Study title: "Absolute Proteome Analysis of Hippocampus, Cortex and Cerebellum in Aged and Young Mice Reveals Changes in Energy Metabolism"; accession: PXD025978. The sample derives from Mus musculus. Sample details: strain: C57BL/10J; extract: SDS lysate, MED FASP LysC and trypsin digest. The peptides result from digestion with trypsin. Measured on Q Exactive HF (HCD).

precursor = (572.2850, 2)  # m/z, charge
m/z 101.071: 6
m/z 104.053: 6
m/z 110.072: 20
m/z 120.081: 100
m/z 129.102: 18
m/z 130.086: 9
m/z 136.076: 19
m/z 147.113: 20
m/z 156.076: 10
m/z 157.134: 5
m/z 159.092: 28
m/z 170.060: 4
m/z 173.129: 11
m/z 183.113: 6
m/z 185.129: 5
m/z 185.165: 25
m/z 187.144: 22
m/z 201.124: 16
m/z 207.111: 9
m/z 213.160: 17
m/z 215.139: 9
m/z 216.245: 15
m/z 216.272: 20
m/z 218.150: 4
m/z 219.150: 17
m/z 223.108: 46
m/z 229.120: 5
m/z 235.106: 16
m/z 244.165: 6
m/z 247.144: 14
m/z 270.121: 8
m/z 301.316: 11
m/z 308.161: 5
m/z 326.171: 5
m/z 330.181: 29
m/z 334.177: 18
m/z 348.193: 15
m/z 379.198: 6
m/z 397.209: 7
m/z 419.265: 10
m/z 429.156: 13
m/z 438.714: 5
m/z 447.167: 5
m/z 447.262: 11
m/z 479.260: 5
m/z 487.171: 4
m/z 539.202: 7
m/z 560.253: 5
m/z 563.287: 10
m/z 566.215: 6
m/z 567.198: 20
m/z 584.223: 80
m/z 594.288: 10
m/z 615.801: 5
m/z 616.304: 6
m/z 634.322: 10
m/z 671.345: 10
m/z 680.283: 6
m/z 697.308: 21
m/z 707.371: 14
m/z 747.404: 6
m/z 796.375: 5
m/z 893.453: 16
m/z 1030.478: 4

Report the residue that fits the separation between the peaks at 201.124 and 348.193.
The distance between the peaks is 147.069, which fits the residue mass of phenylalanine (F), 147.068.

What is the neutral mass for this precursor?
1142.555 Da = 2 × (m/z − 1.00728).

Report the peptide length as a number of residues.
10 residues in total.

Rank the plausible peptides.
1. ISFVIPCNNH (99%)

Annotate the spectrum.
156.076 y1+, 270.121 y2+, 487.171 y4+, 584.223 y5+, 697.308 y6+, 796.375 y7+, 1030.478 y9+, 201.124 b2+, 348.193 b3+, 447.262 b4+, 567.198 y5-NH3+, 680.283 y6-NH3+, 183.113 b2-H2O+, 330.181 b3-H2O+, 173.129 a2+, 419.265 a4+, 563.287 parent-H2O++, 185.165 internal VI-CO, 207.111 internal SF-CO, 213.160 internal VI, 219.150 internal FV-CO, 235.106 internal SF, 247.144 internal FV, 334.177 internal SFV, 429.156 internal PCNN, 110.072 Imm-H, 120.081 Imm-F

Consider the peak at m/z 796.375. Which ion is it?
Assignment for m/z 796.375: y7+, i.e. the last 7 residues (VIPCNNH), charge 1+.